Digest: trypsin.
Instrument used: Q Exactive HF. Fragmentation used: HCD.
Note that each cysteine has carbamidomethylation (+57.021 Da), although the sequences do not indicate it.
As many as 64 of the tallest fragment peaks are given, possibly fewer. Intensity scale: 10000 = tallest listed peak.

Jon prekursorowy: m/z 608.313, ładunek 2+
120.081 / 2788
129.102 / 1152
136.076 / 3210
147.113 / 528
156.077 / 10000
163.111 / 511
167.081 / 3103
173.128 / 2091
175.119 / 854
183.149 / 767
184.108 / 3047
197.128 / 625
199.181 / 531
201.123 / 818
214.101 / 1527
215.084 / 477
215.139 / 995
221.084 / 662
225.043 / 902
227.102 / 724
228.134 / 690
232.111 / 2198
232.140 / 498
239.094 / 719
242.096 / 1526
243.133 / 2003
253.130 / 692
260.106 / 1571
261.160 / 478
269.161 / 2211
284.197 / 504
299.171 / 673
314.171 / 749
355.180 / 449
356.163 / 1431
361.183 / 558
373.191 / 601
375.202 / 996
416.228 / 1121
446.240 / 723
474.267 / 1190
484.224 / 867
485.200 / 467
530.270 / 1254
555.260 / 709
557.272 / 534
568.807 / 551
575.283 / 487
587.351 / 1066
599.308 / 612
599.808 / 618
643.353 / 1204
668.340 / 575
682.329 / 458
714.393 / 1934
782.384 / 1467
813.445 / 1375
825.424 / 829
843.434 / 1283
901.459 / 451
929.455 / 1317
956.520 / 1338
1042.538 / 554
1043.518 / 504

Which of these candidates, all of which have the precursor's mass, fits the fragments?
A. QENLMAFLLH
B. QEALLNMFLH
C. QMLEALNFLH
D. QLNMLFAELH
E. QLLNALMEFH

QMLEALNFLH, listed as C. The number of matched b and y ions is 2 for A, 3 for B, 10 for C, 2 for D and 1 for E.

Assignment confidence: confident
Explained peaks:
immonium F 120.081
y1 156.077
LE-28 internal 215.139
LN internal 228.134
a2 232.111
b2-18 242.096
LE internal 243.133
b2 260.106
FL internal 261.160
y2 269.161
ALN internal 299.171
LEA internal 314.171
b3-18 355.180
b3-17 356.163
b3 373.191
LNF internal 375.202
y3 416.228
ALNF internal 446.240
b4-18 484.224
y4 530.270
b5-18 555.260
precursor-18(2+) 599.308
precursor-18(2+) 13C 599.808
y5 643.353
b6-18 668.340
y6 714.393
b7-18 782.384
y7-18 825.424
y7 843.434
b8-18 929.455
y8 956.520
b9-18 1042.538
b9-17 1043.518